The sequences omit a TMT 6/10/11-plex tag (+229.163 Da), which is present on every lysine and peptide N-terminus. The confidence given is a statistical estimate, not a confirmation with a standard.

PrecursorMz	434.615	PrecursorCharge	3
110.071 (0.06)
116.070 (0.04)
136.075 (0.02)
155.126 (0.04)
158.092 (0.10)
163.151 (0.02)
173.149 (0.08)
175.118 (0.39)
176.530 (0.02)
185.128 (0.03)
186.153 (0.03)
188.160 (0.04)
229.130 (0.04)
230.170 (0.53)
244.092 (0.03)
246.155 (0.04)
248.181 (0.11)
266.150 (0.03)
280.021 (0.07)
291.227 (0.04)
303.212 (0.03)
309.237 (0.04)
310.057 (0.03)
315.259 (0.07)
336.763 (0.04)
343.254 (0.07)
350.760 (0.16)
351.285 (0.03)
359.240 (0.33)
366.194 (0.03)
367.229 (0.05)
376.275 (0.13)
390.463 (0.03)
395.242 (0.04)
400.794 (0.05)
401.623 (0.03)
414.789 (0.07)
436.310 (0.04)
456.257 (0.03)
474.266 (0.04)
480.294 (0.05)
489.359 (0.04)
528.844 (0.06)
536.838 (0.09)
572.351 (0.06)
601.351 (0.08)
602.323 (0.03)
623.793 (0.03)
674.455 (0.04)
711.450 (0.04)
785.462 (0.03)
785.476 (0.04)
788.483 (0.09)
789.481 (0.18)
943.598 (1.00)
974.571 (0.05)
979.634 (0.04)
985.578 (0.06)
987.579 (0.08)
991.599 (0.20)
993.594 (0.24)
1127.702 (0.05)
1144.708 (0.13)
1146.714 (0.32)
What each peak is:
y_1 +R 175.12
y_2 +A 246.16
y_3 +I 359.24
y_4 +D 474.27
y_5 +Q 602.32
y_6 2+ +K 480.29
b_1 +L 343.25
b_2 2+ +K 350.76
b_3 2+ +Q 414.79
b_4 +D 943.60
b_5 2+ +I 528.84
y_1-NH3 158.09
y_2-NH3 229.13
y_4-H2O 456.26
a_1 315.26
int(IA) 185.13
int(QD) 244.09
int(KQD) 601.35
whole tag 230.17
Leading candidate: LKQDIAR, probability 0.99
Mods: only the fixed ones
Backbone bonds with an ion: 6 of 6
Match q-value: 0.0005
Protein's organism: Canis lupus
Order taken from the database: none

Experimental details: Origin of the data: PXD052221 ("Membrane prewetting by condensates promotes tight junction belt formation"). organism=Canis lupus familiaris. Recorded for this sample: strain: MDCK-II. The enzyme used for digestion was trypsin. Run on Orbitrap Fusion Lumos.